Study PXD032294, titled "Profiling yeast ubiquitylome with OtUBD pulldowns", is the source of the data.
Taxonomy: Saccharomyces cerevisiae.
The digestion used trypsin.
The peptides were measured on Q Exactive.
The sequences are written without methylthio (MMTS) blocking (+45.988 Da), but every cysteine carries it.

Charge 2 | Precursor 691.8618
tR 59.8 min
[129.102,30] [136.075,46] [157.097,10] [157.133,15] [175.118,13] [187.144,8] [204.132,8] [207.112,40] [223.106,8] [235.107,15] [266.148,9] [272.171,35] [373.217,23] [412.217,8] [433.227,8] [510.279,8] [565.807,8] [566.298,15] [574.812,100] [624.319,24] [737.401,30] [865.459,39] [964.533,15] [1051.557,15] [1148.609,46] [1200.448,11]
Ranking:
  YAPSVQLNHTPR 99%
Modified residues: none; Chemical formula: C61H95N19O18; Precursor mass error: -0.9 ppm; Intensity explained: 82%; Protein: Histone deacetylase RPD3 (RPD3, P32561); Order taken from the database: Y1-A2
Assigned peaks:
  136.075 imm. Y
  175.118 y1
  207.112 a2
  235.107 b2
  272.171 y2
  373.217 y3
  412.217 internal-PSVQ
  510.279 y4
  565.807 y10-H2O²⁺
  566.298 y10-NH3²⁺
  574.812 y10²⁺
  624.319 y5
  737.401 y6
  865.459 y7
  964.533 y8
  1051.557 y9
  1148.609 y10